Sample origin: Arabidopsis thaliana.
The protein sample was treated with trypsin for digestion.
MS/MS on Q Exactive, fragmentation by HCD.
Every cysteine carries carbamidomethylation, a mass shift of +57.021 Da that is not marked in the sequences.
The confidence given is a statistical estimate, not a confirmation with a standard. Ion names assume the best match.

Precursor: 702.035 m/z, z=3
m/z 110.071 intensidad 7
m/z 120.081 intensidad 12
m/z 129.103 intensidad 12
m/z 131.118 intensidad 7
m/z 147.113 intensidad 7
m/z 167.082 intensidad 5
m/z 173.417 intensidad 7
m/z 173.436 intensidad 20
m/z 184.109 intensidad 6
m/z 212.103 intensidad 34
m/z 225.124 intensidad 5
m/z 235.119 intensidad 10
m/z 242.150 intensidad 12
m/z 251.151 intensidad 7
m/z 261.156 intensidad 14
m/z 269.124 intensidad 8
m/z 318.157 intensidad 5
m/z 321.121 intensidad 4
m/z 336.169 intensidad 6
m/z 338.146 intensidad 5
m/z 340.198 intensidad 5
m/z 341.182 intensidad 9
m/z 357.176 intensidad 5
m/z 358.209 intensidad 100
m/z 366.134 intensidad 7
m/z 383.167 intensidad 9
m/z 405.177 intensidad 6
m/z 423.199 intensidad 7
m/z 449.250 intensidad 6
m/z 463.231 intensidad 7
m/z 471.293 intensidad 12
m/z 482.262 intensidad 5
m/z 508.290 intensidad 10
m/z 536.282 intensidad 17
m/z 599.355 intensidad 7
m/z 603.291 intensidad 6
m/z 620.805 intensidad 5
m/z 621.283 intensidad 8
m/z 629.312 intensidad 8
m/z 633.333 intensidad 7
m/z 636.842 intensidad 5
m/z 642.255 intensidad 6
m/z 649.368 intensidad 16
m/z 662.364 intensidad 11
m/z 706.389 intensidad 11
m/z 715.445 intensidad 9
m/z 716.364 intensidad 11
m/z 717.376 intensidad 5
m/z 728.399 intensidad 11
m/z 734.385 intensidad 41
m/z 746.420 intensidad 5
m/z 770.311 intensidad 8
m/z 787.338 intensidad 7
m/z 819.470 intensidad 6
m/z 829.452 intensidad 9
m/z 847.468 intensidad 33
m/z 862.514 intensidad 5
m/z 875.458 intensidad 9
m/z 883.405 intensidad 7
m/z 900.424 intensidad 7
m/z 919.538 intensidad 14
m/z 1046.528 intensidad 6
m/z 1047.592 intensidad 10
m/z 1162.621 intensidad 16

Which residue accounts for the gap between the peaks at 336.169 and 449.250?
The peaks are 113.081 apart, matching leucine or isoleucine (L/I) with residue mass 113.084.

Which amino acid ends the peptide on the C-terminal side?
K, that is, lysine.

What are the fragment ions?
147.11 y1 +K | 261.16 y2 +N | 358.21 y3 +P | 471.29 y4 +I | 599.36 y5 +Q | 728.40 y6 +E | 875.46 y7 +F | 1046.53 y9 +GN | 629.31 y11²⁺ +PN | 336.17 b3 +TPH | 449.25 b4 +L | 734.39 b7 +DGL | 847.47 b8 +L | 129.10 y1-H2O | 340.20 y3-H2O | 341.18 y3-NH3 | 620.81 y11-NH3²⁺ | 318.16 b3-H2O | 603.29 b6-H2O | 716.36 b7-H2O | 829.45 b8-H2O | 706.39 a7 | 819.47 a8 | 184.11 internal PN-CO | 212.10 internal PN | 235.12 internal PH | 242.15 internal QI | 251.15 internal HL | 269.12 internal PNG | 383.17 internal PNGN | 405.18 internal FEQ | 423.20 internal HLDG | 463.23 internal PHLD | 633.33 internal PHLDGL | 110.07 Imm-H | 120.08 Imm-F

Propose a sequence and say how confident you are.
TPHLDGLLPNGNFEQIPNK
Certainty: very high, 99%

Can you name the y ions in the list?
y1, y2, y3, y4, y5, y6, y7, y9 and y11.

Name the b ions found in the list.
b3, b4, b7 and b8.